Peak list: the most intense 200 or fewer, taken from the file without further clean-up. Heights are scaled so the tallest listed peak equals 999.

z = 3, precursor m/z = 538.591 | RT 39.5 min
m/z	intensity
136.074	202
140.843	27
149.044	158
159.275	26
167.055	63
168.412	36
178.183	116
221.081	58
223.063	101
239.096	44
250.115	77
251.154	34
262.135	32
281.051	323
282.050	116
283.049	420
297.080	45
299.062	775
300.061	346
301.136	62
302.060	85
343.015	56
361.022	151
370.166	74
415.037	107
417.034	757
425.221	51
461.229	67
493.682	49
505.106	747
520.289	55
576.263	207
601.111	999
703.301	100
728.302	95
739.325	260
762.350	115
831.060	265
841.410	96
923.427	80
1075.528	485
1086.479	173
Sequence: NYLHYALYDQADK
Confidence in the match: very likely
Also possible: none in contention
Calculated mass: 1612.7522 Da
Precursor neutral mass: 1612.751 Da
Order taken from the database: N1-Y5, Q10-A11, D12-K13
Matched peaks: imm. Y at 136.074, a2 at 250.115, y2 at 262.135, y6²⁺ at 370.166, y4 at 461.229, y5 at 576.263, y6 at 739.325, b6 at 762.350, y8 at 923.427

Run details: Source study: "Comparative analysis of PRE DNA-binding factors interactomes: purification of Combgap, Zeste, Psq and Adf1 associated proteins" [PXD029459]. Material from Drosophila melanogaster was analysed. Affinity purification coupled to mass spectrometry was used to identify proteins associated with four Polycomb Response Element DNA-binding factors (Combgap, Psq, Zeste and Adf1) in Drosophila. Nuclear extracts from S2 cells were immunoprecipitated with polyclonal antibodies against each factor or with non-immune rabbit IgG as a control, each in triplicate. Experimental condition: strain: S2 cells; material: nuclear extract; extract: immunoprecipitation eluate. Enzyme used for proteolysis: trypsin. Spectrometer: Orbitrap Fusion Lumos.